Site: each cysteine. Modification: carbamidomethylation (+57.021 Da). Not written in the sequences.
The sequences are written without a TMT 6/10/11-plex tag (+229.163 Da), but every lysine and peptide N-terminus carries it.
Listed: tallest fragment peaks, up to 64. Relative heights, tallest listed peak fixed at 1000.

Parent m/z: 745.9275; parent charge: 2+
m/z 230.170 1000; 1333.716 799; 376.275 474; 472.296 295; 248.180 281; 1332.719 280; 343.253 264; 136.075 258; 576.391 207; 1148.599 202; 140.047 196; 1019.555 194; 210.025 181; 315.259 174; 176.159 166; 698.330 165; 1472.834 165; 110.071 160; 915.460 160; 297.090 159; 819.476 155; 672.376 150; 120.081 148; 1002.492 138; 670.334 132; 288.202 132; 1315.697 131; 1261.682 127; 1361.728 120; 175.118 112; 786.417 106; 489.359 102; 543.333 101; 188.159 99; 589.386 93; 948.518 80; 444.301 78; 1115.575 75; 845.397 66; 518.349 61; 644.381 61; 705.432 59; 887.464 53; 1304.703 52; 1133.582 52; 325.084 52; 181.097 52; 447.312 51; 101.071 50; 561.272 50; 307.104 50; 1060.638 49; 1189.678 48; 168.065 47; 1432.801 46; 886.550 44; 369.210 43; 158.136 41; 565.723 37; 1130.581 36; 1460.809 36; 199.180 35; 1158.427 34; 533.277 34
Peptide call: LEAENESLK (99%)
Modified residues: only the fixed ones
Theoretical neutral mass: 1489.8394 Da
Precursor mass error: +0.7 ppm
Backbone bonds with an ion: 8 of 8
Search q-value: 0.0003
Taxon: Nematostella vectensis
Residues the ladder does not order: none
Fragment matches:
230.170 tag ion
315.259 a1
343.253 b1
376.275 y1
444.301 a2
472.296 b2
489.359 y2
543.333 b3
576.391 y3
644.381 a4
672.376 b4
705.432 y4
786.417 b5
819.476 y5
887.464 a6
915.460 b6
948.518 y6
1002.492 b7
1019.555 y7
1115.575 b8
1130.581 y8-H2O
1148.599 y8

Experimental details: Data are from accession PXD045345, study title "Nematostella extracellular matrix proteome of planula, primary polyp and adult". Sample source (organism): Nematostella vectensis. The sample: material: decellularized mesoglea (extracellular matrix). Proteins were proteolysed with trypsin. Instrument of acquisition: Q Exactive.